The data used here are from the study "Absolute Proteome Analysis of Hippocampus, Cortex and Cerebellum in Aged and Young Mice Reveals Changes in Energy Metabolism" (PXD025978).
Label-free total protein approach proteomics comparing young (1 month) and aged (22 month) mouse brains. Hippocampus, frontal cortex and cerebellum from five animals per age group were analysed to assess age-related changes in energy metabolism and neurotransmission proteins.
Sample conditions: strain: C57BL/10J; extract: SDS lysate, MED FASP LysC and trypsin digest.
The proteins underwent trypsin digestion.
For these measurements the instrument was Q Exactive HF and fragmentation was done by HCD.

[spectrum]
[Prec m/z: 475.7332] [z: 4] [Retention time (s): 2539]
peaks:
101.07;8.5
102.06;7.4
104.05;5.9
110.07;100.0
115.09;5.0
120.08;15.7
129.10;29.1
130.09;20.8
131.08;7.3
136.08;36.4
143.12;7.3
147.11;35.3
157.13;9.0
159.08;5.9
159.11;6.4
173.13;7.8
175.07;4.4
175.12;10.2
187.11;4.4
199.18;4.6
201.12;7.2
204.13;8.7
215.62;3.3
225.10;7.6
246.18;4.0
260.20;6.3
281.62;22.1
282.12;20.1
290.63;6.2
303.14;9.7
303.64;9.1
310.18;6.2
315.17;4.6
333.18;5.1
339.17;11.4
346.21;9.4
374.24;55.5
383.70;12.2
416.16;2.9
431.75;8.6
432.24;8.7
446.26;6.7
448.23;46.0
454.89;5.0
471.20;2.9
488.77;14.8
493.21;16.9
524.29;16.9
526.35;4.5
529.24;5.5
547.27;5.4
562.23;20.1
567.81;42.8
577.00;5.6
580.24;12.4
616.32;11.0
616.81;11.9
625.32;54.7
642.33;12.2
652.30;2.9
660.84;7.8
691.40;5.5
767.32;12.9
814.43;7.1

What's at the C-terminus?
Arginine, i.e. R.

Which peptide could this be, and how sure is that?
HSGPNSADSANDGFVRLR
Posterior probability: 99%
Also possible: none found

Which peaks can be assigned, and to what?
110.07 (imm. H), 120.08 (imm. F), 131.08 (int SA-CO), 159.08 (int SA), 175.12 (y1), 225.10 (b2), 281.62 (b6-H2O²⁺), 282.12 (b3), 290.63 (b6²⁺), 374.24 (y6²⁺), 431.75 (y7²⁺), 488.77 (y8²⁺), 493.21 (b5), 524.29 (y9²⁺), 526.35 (y4-NH3), 562.23 (b6-H2O), 567.81 (y10²⁺), 580.24 (b6), 616.32 (y11-H2O²⁺), 625.32 (y11²⁺), 660.84 (y12²⁺)

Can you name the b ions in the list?
b2, b3, b5 and b6.

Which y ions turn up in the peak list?
y1, y6, y7, y8, y9, y10, y11 and y12.

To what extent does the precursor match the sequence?
The theoretical m/z is 475.7319, which gives an error of +2.8 ppm.

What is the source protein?
Heterogeneous nuclear ribonucleoprotein F (Hnrnpf, Q9Z2X1), residues 99 to 116.